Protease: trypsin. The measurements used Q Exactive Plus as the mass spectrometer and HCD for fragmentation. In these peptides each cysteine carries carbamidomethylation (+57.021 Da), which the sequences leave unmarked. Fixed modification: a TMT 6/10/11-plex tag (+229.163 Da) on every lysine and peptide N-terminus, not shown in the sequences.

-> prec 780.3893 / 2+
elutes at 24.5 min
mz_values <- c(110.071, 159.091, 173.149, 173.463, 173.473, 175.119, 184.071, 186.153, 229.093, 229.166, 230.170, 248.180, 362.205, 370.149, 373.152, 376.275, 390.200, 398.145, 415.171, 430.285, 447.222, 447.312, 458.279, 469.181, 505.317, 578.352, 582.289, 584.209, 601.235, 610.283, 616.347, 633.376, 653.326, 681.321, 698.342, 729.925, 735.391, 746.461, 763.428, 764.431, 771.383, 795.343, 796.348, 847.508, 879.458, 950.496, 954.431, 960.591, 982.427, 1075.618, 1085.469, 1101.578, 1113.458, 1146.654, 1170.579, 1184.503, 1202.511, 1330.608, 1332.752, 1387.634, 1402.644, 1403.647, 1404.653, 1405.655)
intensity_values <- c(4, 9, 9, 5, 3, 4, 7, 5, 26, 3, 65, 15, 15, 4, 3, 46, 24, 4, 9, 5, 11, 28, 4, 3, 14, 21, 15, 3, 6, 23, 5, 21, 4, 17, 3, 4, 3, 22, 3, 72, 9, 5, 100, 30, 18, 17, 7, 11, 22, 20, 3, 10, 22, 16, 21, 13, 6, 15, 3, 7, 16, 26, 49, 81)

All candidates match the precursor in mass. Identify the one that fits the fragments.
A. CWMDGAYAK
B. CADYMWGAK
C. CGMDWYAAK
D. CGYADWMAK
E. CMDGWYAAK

Which one? D, CGYADWMAK. Matched b and y ions stand at 6 for A, 6 for B, 7 for C, 15 for D and 6 for E.

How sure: 99%
Ion assignments: imm. W (159.091); cleaved tag (230.170); a1 (362.205); int(ADW) (373.152); y1 (376.275); b1 (390.200); y2-NH3 (430.285); b2 (447.222); y2 (447.312); y3 (578.352); a3 (582.289); b3 (610.283); a4 (653.326); b4 (681.321); y4 (764.431); precursor-H2O²⁺ (771.383); b5 (796.348); y5 (879.458); y6 (950.496); a6 (954.431); b6 (982.427); a7 (1085.469); b7 (1113.458); y8 (1170.579); b8 (1184.503)